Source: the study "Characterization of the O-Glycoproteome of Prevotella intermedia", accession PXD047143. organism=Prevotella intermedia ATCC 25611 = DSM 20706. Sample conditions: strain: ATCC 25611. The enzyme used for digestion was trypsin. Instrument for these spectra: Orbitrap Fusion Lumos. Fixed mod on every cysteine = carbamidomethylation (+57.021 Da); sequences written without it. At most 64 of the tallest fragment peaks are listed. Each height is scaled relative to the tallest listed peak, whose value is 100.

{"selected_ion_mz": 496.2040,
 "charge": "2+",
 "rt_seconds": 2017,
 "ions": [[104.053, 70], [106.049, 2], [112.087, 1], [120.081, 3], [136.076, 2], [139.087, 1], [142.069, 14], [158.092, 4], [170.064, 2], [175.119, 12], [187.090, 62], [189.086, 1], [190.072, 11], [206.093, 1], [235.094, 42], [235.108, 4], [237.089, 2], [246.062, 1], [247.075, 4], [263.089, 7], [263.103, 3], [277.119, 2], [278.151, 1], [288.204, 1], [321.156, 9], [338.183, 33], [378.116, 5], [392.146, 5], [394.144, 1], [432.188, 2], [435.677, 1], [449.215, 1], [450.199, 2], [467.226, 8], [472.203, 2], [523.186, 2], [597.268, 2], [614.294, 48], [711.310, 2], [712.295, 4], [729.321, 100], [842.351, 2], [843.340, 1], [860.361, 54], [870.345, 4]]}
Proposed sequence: MMDFEYR
Match confidence: high, 99%
Lower-ranked matches: none
Mods: none
Precursor error: -0.5 ppm
Share of listed intensity explained: 80%
Neutral mass: 990.393 Da
Peak identities: imm M = 104.053, imm R-NH3 = 112.087, imm F = 120.081, imm Y = 136.076, y1-NH3 = 158.092, y1 = 175.119, a2 = 235.094, int(DF-CO) = 235.108, int(MD) = 247.075, b2 = 263.089, int(DF) = 263.103, int(FE) = 277.119, y2-NH3 = 321.156, y2 = 338.183, b3 = 378.116, int(DFE) = 392.146, int(MDF) = 394.144, y3-H2O = 449.215, y3-NH3 = 450.199, y3 = 467.226, int(MDFE) = 523.186, y4-NH3 = 597.268, y4 = 614.294, y5-H2O = 711.310, y5-NH3 = 712.295, y5 = 729.321, y6-H2O = 842.351, y6-NH3 = 843.340, y6 = 860.361